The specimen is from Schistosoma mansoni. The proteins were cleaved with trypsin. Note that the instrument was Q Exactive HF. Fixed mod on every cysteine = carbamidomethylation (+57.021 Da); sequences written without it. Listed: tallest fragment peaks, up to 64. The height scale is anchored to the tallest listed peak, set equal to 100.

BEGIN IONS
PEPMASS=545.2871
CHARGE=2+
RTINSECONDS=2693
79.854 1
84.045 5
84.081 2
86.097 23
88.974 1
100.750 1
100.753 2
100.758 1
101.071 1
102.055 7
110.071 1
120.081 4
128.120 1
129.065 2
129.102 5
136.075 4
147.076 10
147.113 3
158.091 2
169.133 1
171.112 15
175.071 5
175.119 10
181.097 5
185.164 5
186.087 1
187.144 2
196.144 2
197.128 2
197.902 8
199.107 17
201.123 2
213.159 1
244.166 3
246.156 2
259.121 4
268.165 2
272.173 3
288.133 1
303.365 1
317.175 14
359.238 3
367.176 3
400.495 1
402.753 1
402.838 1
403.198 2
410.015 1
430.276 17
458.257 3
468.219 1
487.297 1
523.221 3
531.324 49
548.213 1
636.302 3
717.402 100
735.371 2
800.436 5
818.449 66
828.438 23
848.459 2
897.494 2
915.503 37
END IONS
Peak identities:
ion	m/z
y1+	175.119
y2+	246.156
y3+	359.238
y4+	430.276
y5+	531.324
y6+	717.402
y7+	818.449
y8+	915.503
y8++	458.257
b2+	175.071
y1-NH3+	158.091
y7-H2O+	800.436
y8-H2O+	897.494
a2+	147.076
internal PT-CO	171.112
internal PT-H2O	181.097
internal PT	199.107
internal TW	288.133
Imm-L/I	86.097
Putative IDs:
1) SSPTWTALAR, probability 99%
Modified residues: none; Theoretical neutral mass: 1088.5615 Da; Error: -1.7 ppm; Share of listed intensity explained: 73%; Cleavages seen: 8 of 9; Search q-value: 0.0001; Organism: Schistosoma mansoni; Measured neutral mass: 1088.560 Da